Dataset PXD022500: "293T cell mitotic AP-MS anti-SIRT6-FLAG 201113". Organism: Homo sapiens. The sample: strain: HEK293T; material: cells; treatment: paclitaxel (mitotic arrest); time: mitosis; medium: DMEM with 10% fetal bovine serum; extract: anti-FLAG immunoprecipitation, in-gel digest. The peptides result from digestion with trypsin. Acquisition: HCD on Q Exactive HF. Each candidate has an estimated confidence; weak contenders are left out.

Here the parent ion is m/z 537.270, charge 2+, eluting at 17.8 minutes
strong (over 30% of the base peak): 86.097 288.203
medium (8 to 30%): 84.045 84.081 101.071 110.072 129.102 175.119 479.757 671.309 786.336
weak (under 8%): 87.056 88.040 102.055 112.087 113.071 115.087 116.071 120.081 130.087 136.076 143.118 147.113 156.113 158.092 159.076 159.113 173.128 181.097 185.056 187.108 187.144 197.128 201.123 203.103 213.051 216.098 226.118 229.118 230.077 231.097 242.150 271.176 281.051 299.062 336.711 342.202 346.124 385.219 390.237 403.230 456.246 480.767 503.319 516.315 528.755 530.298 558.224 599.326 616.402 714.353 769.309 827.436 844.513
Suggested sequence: DNGDRIDLR
Reliability: confident, 99%
Alternatives: n/a
Mods: none; Molecular formula: C42H72N16O17; Backbone bonds with an ion: 7 of 8; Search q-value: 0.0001; Species: Homo sapiens; Residues whose order the peaks leave open: G3-D4
Fragment matches:
288.203 y2
86.097 immonium L/I
786.336 b7
175.119 y1
479.757 y8^2+
671.309 b6
271.176 y2-NH3
336.711 y5^2+
158.092 y1-NH3
112.087 immonium R-NH3
88.040 a1
385.219 y3-H2O
201.123 int ID-CO
87.056 immonium N
769.309 b7-NH3
403.230 y3
230.077 b2
528.755 precursor-NH3^2+
558.224 b5
342.202 int IDL
827.436 y7-NH3
229.118 int ID
516.315 y4
213.051 b2-NH3